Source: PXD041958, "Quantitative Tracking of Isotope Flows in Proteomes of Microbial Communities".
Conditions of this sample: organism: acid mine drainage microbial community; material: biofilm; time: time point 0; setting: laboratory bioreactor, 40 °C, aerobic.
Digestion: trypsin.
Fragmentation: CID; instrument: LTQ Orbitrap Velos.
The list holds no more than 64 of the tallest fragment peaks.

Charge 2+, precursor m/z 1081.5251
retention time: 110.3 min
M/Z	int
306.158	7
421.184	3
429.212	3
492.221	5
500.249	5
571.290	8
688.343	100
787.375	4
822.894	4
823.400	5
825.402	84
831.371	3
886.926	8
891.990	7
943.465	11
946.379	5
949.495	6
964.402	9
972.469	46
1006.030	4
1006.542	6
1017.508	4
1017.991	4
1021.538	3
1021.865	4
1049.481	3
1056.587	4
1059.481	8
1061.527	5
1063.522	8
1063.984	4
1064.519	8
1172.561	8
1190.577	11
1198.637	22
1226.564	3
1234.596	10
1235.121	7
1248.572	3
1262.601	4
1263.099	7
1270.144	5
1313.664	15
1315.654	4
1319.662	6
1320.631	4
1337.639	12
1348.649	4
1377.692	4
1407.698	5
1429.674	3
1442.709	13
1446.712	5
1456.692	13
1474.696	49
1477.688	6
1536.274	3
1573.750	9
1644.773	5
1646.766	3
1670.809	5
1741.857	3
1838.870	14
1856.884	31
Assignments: 306.16 (y2); 421.18 (y3); 429.21 (b4-H2O); 492.22 (y4); 500.25 (b5-H2O); 571.29 (b6-H2O); 688.34 (y6); 787.38 (y13 2+); 822.89 (y14 2+); 823.40 (y14 2+ M+1); 825.40 (y7); 831.37 (b8-H2O); 886.93 (y16 2+); 943.47 (y17 2+); 964.40 (b9); 972.47 (y8); 1059.48 (b10-H2O); 1172.56 (b11-H2O); 1190.58 (b11); 1198.64 (y10); 1313.66 (y11); 1337.64 (b12); 1442.71 (y12); 1446.71 (a13); 1456.69 (b13-H2O); 1474.70 (b13); 1573.75 (y13); 1644.77 (y14); 1670.81 (b15); 1741.86 (b16); 1838.87 (b17-H2O); 1856.88 (b17)
Candidate sequences:
#1 EFLGAAMEDLLFHPVADMR, probability 0.99
PTMs: none | Formula: C97H148N24O28S2 | Theoretical neutral mass: 2161.0336 Da | Residues the ladder does not order: E1-F2, G4-A5, P14-V15, M18-R19